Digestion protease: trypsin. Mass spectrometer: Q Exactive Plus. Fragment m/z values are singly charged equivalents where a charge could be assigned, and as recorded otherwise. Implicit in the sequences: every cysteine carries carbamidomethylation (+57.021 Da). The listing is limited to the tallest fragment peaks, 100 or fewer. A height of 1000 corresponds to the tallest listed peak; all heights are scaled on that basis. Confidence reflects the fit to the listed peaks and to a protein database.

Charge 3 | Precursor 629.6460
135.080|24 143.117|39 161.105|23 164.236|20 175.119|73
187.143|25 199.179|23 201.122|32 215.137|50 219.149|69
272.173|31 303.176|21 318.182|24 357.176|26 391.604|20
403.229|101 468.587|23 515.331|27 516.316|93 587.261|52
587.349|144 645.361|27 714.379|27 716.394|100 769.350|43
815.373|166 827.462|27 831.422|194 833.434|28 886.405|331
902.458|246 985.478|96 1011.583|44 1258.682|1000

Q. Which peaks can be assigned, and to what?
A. {"886.41": "b7+", "902.46": "y8+", "831.42": "y7+", "815.37": "b6+", "587.35": "y5+", "403.23": "y3+", "716.39": "y6+", "985.48": "b8+", "516.32": "y4+", "175.12": "y1+", "587.26": "b4+", "357.18": "int(AVAD)"}

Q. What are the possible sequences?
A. DRWEVEAVADEALVER
Probability: 0.99

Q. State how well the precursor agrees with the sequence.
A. Against the calculated m/z of 629.6463, the error is -0.4 ppm.

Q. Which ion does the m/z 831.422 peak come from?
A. The peak at m/z 831.422 is the ion y7+, which here means the last 7 residues (DEALVER), charge 1+.